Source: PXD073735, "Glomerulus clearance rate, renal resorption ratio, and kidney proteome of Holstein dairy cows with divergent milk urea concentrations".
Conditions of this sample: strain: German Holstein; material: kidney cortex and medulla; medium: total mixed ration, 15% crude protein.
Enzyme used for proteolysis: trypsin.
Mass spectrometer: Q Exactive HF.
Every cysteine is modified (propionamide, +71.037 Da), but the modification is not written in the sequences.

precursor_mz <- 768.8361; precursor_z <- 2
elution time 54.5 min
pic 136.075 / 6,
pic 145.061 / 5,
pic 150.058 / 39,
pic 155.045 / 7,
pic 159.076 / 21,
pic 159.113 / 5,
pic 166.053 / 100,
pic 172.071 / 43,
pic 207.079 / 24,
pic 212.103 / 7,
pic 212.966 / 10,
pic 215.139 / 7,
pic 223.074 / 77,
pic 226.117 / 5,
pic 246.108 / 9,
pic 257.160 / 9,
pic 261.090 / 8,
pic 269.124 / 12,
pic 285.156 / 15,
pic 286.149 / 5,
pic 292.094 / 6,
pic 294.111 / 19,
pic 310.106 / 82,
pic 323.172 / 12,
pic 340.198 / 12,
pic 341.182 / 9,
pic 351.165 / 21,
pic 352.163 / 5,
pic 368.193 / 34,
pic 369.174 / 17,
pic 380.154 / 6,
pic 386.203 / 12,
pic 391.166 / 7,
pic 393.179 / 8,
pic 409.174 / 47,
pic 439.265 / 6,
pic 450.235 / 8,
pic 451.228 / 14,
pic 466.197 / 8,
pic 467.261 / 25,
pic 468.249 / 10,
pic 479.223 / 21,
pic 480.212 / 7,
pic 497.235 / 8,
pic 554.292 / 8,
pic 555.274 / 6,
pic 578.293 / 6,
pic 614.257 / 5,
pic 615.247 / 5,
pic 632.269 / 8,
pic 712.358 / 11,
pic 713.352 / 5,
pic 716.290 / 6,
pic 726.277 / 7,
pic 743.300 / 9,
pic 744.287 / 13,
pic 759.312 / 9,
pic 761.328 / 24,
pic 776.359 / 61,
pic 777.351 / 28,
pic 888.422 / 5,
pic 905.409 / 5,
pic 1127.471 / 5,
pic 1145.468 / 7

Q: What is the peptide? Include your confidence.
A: GNLTDMEPNGVVSGM[Oxidation]
Match confidence: almost certain, 99%

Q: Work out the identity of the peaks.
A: 145.061 [int SG], 155.045 [b2-NH3], 159.076 [y2-CH4SO], 166.053 [y1], 172.071 [b2], 212.103 [int PN], 215.139 [int LT], 223.074 [y2], 246.108 [y3-CH4SO], 257.160 [a3], 261.090 [int ME], 269.124 [int PNG], 285.156 [b3], 292.094 [y3-H2O], 310.106 [y3], 368.193 [b4-H2O], 369.174 [b4-NH3], 386.203 [b4], 391.166 [y4-H2O], 409.174 [y4], 467.261 [int PNGVV], 554.292 [int PNGVVS], 614.257 [b6-H2O], 615.247 [b6-NH3], 632.269 [b6], 712.358 [y8-CH4SO], 743.300 [b7-H2O], 744.287 [b7-NH3], 776.359 [y8], 905.409 [y9]

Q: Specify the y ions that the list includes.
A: y1, y2, y3, y4, y8 and y9.

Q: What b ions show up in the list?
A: b2, b3, b4 and b6.